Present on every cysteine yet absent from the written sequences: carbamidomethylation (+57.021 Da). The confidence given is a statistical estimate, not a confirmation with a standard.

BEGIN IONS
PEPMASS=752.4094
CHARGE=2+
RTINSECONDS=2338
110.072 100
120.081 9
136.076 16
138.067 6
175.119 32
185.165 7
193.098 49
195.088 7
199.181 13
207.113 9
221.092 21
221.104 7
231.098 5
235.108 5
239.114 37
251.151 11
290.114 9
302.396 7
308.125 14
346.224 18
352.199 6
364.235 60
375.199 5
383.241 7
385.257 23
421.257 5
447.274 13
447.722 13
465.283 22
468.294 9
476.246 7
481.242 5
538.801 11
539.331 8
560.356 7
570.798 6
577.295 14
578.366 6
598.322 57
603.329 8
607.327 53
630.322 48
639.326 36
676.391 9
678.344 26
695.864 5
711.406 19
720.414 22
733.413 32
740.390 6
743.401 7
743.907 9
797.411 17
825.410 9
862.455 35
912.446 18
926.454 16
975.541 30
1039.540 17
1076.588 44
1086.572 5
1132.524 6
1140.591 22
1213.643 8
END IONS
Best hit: LLHTLEGHAM[+15.9949]PIR, 0.99
Formula: C66H110N20O18S; Calculated monoisotopic mass: 1502.8028 Da; Organism: Homo sapiens; Observed mass: 1502.804 Da
Ions assigned:
- y1, 175.119
- y3, 385.257
- y5, 603.329
- y6, 740.390
- y7, 797.411
- y8, 926.454
- y9, 1039.540
- y10, 1140.591
- y10 2+, 570.798
- y11 2+, 639.326
- y12 2+, 695.864
- b3, 364.235
- b4, 465.283
- b5, 578.366
- y4-CH4SO, 468.294
- y5-CH4SO, 539.331
- y6-CH4SO, 676.391
- y7-CH4SO, 733.413
- y8-CH4SO, 862.455
- y9-CH4SO, 975.541
- y10-CH4SO, 1076.588
- y10-CH4SO 2+, 538.801
- y11-CH4SO, 1213.643
- y11-CH4SO 2+, 607.327
- y11-H2O 2+, 630.322
- b3-H2O, 346.224
- b4-H2O, 447.274
- b5-H2O, 560.356
- a2, 199.181
- p-CH4SO 2+, 720.414
- p-H2O 2+, 743.401
- int(GH), 195.088
- int(HT-H2O), 221.104
- int(HT), 239.114
- int(LH), 251.151
- int(LHT), 352.199
- int(HTLE), 481.242
- Imm-H, 110.072
- p-H2O 2+ isotope, 743.907

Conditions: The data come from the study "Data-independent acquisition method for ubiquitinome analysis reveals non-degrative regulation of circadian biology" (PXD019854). The biological material was derived from Homo sapiens. The sample: strain: U2OS; material: cells; treatment: MG132 (proteasome inhibitor); dose: 10 µM; time: 4 h; medium: DMEM with 10% fetal bovine serum; extract: diGly (K-ε-GG) antibody enrichment; fraction: pool P2. Digestion: trypsin. The instrument in this experiment was Q Exactive; ions were fragmented by HCD.